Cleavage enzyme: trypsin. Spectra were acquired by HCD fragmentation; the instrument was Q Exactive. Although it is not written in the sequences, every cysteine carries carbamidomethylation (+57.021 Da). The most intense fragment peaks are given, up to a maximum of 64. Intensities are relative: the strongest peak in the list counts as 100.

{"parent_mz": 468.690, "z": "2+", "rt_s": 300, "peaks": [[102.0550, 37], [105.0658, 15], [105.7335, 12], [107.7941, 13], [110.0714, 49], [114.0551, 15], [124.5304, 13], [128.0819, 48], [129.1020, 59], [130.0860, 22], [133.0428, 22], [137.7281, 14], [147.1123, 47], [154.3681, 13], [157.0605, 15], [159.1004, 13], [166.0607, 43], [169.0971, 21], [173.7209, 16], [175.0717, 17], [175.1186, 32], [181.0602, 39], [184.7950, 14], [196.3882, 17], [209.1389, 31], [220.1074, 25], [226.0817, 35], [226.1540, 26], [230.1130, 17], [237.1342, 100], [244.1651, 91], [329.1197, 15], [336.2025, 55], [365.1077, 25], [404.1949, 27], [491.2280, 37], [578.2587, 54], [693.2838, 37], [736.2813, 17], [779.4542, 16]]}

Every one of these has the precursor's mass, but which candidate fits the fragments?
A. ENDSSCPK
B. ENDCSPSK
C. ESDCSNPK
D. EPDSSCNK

A.

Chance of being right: 0.99
Annotated peaks:
* 147.1123 = y1
* 244.1651 = y2
* 404.1949 = y3
* 491.2280 = y4
* 578.2587 = y5
* 693.2838 = y6
* 129.1020 = y1-H2O
* 130.0860 = y1-NH3
* 226.1540 = y2-H2O
* 226.0817 = b2-H2O
* 102.0550 = a1
* 133.0428 = C(cam) immonium